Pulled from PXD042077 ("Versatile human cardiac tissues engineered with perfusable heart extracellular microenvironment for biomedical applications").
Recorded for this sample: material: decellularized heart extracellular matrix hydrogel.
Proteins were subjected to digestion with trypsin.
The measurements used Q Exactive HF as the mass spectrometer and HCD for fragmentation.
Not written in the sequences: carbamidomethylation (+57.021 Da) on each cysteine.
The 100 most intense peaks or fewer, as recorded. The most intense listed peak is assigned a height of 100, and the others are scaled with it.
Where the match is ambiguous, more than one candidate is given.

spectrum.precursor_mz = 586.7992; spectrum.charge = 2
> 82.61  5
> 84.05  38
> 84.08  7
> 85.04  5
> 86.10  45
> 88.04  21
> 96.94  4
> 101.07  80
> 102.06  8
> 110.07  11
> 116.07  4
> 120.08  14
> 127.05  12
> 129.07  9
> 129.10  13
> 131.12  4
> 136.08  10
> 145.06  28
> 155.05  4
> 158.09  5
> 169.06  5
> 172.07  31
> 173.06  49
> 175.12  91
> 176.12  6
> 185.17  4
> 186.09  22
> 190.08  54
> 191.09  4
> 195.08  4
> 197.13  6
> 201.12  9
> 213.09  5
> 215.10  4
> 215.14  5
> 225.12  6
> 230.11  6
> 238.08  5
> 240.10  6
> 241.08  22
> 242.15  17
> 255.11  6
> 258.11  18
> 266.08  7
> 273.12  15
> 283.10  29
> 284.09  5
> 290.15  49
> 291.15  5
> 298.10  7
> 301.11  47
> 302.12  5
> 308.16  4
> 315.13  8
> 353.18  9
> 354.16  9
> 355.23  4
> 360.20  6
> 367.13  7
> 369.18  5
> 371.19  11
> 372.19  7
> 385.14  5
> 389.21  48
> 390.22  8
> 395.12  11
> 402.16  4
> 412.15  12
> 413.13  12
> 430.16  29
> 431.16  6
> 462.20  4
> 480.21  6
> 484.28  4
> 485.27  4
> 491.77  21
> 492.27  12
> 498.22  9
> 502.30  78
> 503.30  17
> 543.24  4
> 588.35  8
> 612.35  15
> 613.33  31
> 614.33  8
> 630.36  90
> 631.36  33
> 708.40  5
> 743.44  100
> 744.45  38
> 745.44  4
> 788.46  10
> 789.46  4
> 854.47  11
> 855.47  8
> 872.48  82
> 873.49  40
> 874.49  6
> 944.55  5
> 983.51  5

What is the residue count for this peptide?
Number of residues: 10.

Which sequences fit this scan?
DGQELQLVDR
Estimated confidence: 0.99

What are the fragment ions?
84.05 [E-H2O immonium], 86.10 [L/I immonium], 88.04 [a1], 101.07 [Q immonium], 102.06 [E immonium], 145.06 [a2], 155.05 [b2-H2O], 158.09 [y1-NH3], 173.06 [b2], 175.12 [y1], 176.12 [y1 isotope], 186.09 [GQ internal], 215.10 [VD internal], 230.11 [QE-CO internal], 240.10 [QE-H2O internal], 242.15 [LQ internal], 258.11 [QE internal], 273.12 [a3], 283.10 [b3-H2O], 284.09 [b3-NH3], 290.15 [y2], 291.15 [y2 isotope], 301.11 [b3], 302.12 [b3 isotope], 315.13 [GQE internal], 353.18 [QEL-H2O internal], 355.23 [LQL internal], 371.19 [QEL internal], 372.19 [y3-NH3], 389.21 [y3], 390.22 [y3 isotope], 402.16 [a4], 412.15 [b4-H2O], 413.13 [b4-NH3], 430.16 [b4], 431.16 [b4 isotope], 484.28 [ELQL internal], 485.27 [y4-NH3], 491.77 [y8-H2O²⁺], 492.27 [y8-H2O²⁺ isotope], 502.30 [y4], 503.30 [y4 isotope], 543.24 [b5], 612.35 [y5-H2O], 613.33 [y5-NH3], 614.33 [y5-NH3 isotope], 630.36 [y5], 631.36 [y5 isotope], 743.44 [y6], 744.45 [y6 isotope], 854.47 [y7-H2O], 855.47 [y7-H2O isotope], 872.48 [y7], 873.49 [y7 isotope], 874.49 [y7 2nd isotope], 983.51 [y8-NH3]